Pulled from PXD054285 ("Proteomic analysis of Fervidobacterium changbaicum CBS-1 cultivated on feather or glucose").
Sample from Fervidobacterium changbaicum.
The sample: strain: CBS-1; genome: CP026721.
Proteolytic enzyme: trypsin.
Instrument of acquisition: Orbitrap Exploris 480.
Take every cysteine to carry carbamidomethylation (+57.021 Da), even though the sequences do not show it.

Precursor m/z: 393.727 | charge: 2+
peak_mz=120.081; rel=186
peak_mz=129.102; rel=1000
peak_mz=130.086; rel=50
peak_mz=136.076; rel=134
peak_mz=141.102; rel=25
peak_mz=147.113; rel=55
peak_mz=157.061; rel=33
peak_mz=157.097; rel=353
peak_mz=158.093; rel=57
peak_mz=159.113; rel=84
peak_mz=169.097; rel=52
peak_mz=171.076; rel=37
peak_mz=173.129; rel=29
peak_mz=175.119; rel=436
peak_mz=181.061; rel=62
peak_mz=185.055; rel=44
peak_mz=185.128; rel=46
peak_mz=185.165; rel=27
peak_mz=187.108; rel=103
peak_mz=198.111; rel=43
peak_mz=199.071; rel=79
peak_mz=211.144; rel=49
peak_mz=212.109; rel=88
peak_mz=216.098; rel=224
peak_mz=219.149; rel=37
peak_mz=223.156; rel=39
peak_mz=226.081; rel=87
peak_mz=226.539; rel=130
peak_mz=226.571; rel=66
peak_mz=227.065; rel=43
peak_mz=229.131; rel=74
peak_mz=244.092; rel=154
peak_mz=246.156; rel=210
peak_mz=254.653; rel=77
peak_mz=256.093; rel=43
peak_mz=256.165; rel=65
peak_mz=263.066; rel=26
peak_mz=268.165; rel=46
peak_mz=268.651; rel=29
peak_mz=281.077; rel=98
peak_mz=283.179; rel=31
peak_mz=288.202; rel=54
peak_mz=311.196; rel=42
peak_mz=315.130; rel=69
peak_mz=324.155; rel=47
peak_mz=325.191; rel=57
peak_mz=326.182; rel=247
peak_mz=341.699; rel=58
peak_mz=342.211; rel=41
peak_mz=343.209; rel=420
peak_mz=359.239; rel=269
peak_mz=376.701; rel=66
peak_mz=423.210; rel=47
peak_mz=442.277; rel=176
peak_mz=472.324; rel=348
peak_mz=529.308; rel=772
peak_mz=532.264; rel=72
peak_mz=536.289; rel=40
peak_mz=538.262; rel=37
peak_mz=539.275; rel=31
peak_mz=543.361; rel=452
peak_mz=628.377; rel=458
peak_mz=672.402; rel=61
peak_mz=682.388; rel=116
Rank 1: NEALLAR
Certainty: 99%
Competing matches: none close
Modified residues: none; Calculated mass: 785.4396 Da; Cleavages seen: 6 of 6; Source protein: Uncharacterized protein (CBS1_02425, A0ABX5QQG7); Species: Fervidobacterium changbaicum; Precursor neutral mass: 785.439 Da
Matched peaks: y5 = 543.361 | y1 = 175.119 | y4 = 472.324 | y3 = 359.239 | a2 = 216.098 | y2 = 246.156 | b2 = 244.092 | b2-H2O = 226.081 | y2-NH3 = 229.131 | b3 = 315.130 | y6 = 672.402 | y1-NH3 = 158.093 | b2-NH3 = 227.065 | y3-NH3 = 342.211